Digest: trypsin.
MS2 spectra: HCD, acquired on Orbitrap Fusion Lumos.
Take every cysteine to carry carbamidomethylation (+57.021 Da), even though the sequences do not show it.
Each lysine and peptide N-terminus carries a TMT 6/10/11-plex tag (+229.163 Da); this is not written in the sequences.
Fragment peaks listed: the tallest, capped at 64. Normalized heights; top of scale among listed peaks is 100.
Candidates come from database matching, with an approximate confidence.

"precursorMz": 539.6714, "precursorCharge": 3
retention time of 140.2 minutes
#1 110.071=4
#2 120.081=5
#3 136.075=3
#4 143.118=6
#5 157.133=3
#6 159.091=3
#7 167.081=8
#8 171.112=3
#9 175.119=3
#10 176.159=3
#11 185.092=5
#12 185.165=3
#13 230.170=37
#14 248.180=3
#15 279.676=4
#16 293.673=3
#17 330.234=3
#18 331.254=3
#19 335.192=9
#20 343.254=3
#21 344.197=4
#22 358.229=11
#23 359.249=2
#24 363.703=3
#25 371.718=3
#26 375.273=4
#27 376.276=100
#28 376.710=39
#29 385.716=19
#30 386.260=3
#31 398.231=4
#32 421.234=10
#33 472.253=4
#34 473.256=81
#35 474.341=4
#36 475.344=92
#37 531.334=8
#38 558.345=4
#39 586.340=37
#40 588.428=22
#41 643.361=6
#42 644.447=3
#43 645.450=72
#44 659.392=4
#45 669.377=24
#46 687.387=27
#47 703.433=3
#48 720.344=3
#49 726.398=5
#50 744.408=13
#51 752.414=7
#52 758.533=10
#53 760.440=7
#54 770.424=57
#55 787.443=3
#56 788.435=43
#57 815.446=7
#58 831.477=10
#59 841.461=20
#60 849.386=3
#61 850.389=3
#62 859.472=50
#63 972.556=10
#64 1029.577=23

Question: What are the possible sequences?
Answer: QDLTTALGLVK
P(correct): 0.99

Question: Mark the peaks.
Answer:
376.276 y1
475.344 y2
588.428 y3
645.450 y4
758.533 y5
358.229 b1
473.256 b2
586.340 b3
687.387 b4
788.435 b5
859.472 b6
972.556 b7
1029.577 b8
359.249 y1-NH3
669.377 b4-H2O
770.424 b5-H2O
841.461 b6-H2O
330.234 a1
558.345 a3
659.392 a4
760.440 a5
831.477 a6
143.118 internal LG-CO
171.112 internal LG
230.170 cleaved tag

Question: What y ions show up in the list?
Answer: y1, y2, y3, y4 and y5.

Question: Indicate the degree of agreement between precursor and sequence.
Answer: The computed m/z is 539.6711; the error is therefore +0.6 ppm.

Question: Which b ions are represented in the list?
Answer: b1, b2, b3, b4, b5, b6, b7 and b8.